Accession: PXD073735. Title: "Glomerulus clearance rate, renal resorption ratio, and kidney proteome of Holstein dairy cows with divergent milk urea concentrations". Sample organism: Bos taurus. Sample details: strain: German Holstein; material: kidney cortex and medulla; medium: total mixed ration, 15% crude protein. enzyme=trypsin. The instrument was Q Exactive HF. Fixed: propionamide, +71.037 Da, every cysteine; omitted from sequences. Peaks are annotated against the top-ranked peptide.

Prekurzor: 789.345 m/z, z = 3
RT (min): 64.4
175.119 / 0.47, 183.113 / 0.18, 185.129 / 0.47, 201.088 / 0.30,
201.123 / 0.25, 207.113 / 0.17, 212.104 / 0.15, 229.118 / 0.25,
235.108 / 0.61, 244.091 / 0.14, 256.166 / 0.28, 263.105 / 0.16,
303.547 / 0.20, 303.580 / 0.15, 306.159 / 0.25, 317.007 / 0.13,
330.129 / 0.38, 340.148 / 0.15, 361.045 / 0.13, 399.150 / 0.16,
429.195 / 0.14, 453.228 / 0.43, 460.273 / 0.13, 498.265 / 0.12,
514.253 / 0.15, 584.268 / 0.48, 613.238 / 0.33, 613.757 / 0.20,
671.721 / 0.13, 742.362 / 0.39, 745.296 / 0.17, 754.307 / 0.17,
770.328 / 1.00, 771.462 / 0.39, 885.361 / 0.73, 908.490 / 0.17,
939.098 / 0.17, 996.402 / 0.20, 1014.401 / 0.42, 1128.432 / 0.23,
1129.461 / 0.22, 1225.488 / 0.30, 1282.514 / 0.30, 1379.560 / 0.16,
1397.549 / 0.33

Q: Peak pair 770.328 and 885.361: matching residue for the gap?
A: The difference is 115.033, which corresponds to aspartate (D), residue mass 115.027.

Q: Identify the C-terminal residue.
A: It is arginine (R).

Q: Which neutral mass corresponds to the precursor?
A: Computed: 2365.013 Da. Method: (m/z − 1.00728) × 3.

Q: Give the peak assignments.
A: 770.328 is y6, 885.361 is y7, 584.268 is y4, 185.129 is b2, 175.119 is y1, 453.228 is y3, 1014.401 is y8, 742.362 is b7, 330.129 is int AEE, 1397.549 is y12, 1282.514 is y11, 201.088 is int AE, 1225.488 is y10, 256.166 is b3, 201.123 is int EV-CO, 306.159 is y2, 229.118 is int EV, 996.402 is y8-H2O, 754.307 is y13-H2O^2, 212.104 is int PN, 514.253 is b5, 429.195 is int AEEV, 244.091 is int QD

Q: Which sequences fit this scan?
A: ALAEEVEVQDGPNEDGEMFMR (99%)